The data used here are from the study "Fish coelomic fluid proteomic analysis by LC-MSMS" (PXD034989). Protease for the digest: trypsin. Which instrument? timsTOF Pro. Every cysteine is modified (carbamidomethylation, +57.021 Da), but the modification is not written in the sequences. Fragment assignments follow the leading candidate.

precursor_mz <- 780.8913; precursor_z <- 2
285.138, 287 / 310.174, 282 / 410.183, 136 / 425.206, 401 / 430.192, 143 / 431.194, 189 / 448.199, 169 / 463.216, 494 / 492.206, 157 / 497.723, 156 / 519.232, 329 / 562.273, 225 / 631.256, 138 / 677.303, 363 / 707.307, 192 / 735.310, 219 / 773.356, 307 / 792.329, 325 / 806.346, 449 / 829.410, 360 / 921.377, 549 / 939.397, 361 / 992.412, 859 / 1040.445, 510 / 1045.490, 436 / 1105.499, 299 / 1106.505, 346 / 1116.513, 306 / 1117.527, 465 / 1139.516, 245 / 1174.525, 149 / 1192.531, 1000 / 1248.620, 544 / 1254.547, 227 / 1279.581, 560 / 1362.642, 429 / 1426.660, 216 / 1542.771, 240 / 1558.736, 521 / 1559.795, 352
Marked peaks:
y5+ 463.216
y6+ 562.273
y7+ 677.303
y8+ 806.346
y9+ 921.377
y10+ 992.412
y11+ 1105.499
y12+ 1192.531
y14+ 1362.642
y12-H2O+ 1174.525
y11+ 13C 1106.505
Interpretation: VVGLSLADEDVGGSDK
Conf.: 99%
Competing matches: -
Chemical formula: C65H109N17O27; Share of listed intensity explained: 37%; Cleavages seen: 9 of 15